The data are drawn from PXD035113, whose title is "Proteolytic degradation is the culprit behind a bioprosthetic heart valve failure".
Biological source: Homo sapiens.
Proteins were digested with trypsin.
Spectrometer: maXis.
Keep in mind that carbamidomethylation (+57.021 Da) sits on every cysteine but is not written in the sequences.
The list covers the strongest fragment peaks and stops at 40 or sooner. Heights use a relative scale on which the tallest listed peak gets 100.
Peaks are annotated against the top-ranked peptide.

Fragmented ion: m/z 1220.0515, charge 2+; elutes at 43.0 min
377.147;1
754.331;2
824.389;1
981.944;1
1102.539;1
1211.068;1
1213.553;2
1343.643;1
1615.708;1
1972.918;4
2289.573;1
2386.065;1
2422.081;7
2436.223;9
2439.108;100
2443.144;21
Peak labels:
y6 754.33
y13 1615.71
y16 1972.92
b7 824.39
precursor-18^2+ 1211.07
precursor 2439.11
Plausible peptides:
1) FSTMPFLFCNINNVCNFASR | about even
Observed mass: 2438.088 Da